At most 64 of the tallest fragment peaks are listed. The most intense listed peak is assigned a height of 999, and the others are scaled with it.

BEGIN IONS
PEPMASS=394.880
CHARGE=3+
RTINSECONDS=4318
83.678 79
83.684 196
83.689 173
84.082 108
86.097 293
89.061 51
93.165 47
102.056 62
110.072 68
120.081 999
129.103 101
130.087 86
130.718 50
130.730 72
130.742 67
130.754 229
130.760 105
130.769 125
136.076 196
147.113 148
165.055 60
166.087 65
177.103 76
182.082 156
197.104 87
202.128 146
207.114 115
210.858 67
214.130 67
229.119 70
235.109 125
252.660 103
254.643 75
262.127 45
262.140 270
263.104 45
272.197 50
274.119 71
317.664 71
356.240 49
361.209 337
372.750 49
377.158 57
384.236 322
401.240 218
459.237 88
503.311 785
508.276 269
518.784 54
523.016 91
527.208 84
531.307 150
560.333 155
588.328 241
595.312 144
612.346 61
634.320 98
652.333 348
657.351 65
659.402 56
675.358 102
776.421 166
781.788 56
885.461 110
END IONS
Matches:
1) GRIGFGSFVDK, probability 0.99
PTMs: none; Molecular formula: C54H83N15O15; Intensity explained: 61%; Protein: Integrin beta-2 (ITGB2, P05107); Residues: 164-174; Observed mass: 1181.618 Da; Order not fixed by the main ion series: G1-R2, I3-G4
Annotated peaks: imm. K-17 (84.082) | imm. L/I (86.097) | imm. F (120.081) | y1-18 (129.103) | y1-17 (130.087) | y1 (147.113) | b2-17 (197.104) | int SF-28 (207.114) | b2 (214.130) | int SF (235.109) | y4^2 (254.643) | y2 (262.140) | y6-18^2 (317.664) | a4 (356.240) | y3 (361.209) | b4 (384.236) | a5 (503.311) | y4 (508.276) | b5 (531.307) | a6 (560.333) | b6 (588.328) | y5 (595.312) | y6-18 (634.320) | y6 (652.333) | b7-18 (657.351) | b7 (675.358)

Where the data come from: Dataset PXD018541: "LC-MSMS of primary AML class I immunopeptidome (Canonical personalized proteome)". This one is from Homo sapiens. Sample conditions: material: xenograft tumor from NSG mouse; clinical group: acute myeloid leukemia; extract: MHC class I peptides. The peptides under study were measured in the absence of a protease digestion step. Instrument = Q Exactive HF.